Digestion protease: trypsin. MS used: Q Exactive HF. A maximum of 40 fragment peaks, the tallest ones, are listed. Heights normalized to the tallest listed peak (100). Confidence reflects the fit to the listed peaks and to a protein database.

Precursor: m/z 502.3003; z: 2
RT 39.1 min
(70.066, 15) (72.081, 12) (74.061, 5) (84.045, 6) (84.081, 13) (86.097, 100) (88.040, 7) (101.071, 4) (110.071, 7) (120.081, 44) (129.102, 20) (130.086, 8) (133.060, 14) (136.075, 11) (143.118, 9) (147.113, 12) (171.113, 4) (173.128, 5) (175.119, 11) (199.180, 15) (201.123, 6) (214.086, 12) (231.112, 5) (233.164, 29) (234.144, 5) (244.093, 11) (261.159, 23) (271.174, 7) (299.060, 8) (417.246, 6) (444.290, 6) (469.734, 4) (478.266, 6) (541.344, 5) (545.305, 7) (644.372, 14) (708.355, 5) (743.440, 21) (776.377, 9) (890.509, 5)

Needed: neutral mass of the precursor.
1002.586 Da, calculated as (m/z − 1.00728) × 2.

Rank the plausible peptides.
IFVVQAAQK
P(correct): 99%

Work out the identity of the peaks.
immonium L/I = 86.097, immonium F = 120.081, a2 = 233.164, b2 = 261.159, y7 = 743.440, y1-H2O = 129.102, y6 = 644.372, immonium K-NH3 = 84.081, immonium V = 72.081, y1 = 147.113, y1-NH3 = 130.086, y5 = 545.305, immonium Q-NH3 = 84.045, y4 = 417.246, y8 = 890.509, immonium Q = 101.071